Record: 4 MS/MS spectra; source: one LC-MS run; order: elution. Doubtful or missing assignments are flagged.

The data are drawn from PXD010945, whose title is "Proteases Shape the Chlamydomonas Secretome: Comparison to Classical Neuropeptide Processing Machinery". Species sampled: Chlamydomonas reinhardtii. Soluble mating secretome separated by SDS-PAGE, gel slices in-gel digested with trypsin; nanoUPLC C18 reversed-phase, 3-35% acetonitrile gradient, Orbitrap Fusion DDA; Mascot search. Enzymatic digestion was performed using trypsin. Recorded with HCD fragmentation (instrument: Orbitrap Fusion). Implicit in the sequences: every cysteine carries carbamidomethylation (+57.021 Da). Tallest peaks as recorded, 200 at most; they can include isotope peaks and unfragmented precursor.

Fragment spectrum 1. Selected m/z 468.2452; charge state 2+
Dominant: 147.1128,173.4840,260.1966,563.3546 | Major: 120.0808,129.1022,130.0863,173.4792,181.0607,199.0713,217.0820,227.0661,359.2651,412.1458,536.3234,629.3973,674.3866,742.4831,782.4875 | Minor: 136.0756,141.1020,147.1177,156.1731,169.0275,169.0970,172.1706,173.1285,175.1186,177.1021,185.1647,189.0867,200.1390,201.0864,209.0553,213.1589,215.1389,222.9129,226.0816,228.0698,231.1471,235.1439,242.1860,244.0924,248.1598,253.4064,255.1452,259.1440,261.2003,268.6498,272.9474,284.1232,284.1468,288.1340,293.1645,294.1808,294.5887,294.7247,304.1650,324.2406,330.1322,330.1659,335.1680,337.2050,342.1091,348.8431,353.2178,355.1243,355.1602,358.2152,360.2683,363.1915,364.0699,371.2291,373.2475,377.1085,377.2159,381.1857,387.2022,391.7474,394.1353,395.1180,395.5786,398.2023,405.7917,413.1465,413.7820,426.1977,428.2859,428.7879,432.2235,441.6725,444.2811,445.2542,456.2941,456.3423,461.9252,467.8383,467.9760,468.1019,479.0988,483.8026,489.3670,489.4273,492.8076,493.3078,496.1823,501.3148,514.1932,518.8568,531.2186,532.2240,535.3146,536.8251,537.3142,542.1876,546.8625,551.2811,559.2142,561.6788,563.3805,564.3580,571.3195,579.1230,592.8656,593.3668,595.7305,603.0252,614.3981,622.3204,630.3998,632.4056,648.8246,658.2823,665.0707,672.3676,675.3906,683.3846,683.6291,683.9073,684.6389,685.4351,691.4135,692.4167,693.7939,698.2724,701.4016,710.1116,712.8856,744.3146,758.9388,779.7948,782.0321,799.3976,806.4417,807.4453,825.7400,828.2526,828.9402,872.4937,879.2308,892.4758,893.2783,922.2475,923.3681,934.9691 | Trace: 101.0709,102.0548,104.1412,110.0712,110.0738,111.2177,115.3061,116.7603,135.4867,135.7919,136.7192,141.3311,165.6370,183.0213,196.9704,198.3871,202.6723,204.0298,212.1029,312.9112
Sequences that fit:
1. EDQGFVIK, 0.99
Annotation:
101.0709,Imm-Q
102.0548,a1
120.0808,Imm-F
129.1022,y1-H2O
130.0863,y1-NH3
147.1128,y1
217.0820,a2
227.0661,b2-H2O
228.0698,b2-H2O isotope
242.1860,y2-H2O
260.1966,y2
261.2003,y2 isotope
304.1650,internal-GFV
355.1243,b3-H2O
359.2651,y3
360.2683,y3 isotope
412.1458,b4-H2O
413.1465,b4-H2O isotope
432.2235,internal-QGFV
559.2142,b5-H2O
563.3546,y5
564.3580,y5 isotope
658.2823,b6-H2O
674.3866,y6-NH3
675.3906,y6-NH3 isotope
691.4135,y6
692.4167,y6 isotope
806.4417,y7
807.4453,y7 isotope

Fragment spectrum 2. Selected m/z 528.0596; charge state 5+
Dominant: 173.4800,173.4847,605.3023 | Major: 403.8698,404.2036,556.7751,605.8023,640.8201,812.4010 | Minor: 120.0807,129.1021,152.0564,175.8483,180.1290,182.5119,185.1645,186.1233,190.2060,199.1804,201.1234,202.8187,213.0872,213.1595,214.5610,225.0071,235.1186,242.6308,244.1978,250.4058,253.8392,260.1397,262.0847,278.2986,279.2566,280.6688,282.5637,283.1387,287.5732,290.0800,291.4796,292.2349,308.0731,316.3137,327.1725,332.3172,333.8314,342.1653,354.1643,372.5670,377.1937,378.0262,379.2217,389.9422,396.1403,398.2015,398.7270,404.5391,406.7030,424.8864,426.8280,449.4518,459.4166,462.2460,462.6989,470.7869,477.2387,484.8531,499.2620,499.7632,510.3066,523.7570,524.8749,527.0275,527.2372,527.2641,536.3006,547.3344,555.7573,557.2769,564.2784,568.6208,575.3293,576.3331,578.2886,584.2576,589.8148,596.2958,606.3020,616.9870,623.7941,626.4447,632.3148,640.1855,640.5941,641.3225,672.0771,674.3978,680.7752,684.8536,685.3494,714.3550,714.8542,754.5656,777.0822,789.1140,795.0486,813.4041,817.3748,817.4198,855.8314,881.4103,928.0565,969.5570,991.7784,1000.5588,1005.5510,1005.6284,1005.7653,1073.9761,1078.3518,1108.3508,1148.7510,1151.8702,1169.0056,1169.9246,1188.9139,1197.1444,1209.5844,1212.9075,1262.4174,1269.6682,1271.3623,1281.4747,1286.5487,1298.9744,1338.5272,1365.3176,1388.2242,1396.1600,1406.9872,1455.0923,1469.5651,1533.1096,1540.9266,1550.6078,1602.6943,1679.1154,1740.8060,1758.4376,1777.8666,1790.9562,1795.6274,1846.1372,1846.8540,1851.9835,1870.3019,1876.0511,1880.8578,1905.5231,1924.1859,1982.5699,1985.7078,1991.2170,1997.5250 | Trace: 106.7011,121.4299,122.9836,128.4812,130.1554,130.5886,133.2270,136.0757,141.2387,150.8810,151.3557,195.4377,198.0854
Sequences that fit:
1. GAPHVLVM(ox)CEVFAPDGKPHSTNTR, 0.90
Annotation:
120.0807,Imm-F
398.2015,internal-PDGK
403.8698,y11^3
404.2036,y11^3 isotope
404.5391,y11^3 2nd isotope
406.7030,y7^2
462.2460,b5
499.2620,y9^2
499.7632,y9^2 isotope
547.3344,a6
555.7573,b10^2
556.7751,y10^2
557.2769,y10^2 isotope
575.3293,b6
576.3331,b6 isotope
578.2886,y5
632.3148,internal-PDGKPH
640.8201,y12^2
641.3225,y12^2 isotope
674.3978,b7
812.4010,y7
813.4041,y7 isotope
1209.5844,b11

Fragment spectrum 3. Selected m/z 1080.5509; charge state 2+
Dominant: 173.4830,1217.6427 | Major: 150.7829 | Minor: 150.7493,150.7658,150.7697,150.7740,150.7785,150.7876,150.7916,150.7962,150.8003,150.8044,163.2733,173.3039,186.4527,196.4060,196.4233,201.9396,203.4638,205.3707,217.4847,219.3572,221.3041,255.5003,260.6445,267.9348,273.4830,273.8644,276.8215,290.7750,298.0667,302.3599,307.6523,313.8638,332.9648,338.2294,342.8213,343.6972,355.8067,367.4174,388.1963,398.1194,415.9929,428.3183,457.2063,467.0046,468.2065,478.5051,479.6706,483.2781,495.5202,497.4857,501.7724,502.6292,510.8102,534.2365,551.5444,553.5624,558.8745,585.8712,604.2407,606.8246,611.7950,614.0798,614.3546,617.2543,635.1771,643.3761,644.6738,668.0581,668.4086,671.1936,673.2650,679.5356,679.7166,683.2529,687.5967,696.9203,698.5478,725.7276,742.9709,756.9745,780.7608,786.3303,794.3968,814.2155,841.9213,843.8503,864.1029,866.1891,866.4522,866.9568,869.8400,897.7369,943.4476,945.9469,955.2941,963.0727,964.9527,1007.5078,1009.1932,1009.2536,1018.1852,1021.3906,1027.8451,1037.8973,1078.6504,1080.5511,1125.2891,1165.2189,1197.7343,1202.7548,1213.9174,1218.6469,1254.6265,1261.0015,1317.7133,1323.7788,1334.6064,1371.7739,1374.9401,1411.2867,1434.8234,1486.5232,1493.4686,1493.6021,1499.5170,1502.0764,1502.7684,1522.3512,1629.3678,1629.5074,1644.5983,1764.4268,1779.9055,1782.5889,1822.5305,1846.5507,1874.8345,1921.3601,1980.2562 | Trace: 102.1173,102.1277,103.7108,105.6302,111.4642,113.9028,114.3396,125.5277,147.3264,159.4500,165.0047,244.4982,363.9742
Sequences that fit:
1. IAEDPNGFVPLNVICAFQR, 0.60
Annotation:
794.3968,y6
866.4522,y15^2
866.9568,y15^2 isotope
943.4476,b9
1007.5078,y8
1080.5511,p^2
1217.6427,y10
1218.6469,y10 isotope

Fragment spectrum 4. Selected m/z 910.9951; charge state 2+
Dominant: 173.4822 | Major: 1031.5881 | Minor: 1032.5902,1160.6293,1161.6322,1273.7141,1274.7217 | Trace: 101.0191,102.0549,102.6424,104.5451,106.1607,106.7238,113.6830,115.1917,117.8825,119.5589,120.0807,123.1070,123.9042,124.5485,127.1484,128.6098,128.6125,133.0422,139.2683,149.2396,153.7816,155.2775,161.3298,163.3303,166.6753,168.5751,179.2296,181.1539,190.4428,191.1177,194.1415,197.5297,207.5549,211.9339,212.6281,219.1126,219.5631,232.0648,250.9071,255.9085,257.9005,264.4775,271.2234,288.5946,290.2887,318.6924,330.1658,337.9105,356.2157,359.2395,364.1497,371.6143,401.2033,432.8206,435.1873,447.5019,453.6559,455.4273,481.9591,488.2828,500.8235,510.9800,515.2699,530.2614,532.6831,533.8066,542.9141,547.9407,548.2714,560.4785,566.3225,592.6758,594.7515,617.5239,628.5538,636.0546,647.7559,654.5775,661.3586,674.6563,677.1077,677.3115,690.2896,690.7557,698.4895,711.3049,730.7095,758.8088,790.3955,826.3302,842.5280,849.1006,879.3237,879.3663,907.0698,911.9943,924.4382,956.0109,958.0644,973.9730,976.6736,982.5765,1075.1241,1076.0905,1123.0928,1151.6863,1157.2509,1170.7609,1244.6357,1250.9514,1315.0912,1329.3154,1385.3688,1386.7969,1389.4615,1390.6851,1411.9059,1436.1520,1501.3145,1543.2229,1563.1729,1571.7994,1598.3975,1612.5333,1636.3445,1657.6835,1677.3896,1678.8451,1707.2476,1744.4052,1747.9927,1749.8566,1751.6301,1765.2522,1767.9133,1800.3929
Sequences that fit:
1. AFTDLLEPYGILEIAR, 0.90
Annotation:
102.0549,Imm-E
120.0807,Imm-F
191.1177,a2
219.1126,b2
330.1658,internal-TDL
356.2157,internal-LLE
359.2395,y3
364.1497,internal-FTD
435.1873,b4
488.2828,y4
530.2614,b5-H2O
548.2714,b5
661.3586,b6
790.3955,b7
1031.5881,y9
1032.5902,y9 isotope
1160.6293,y10
1161.6322,y10 isotope
1273.7141,y11
1274.7217,y11 isotope
1386.7969,y12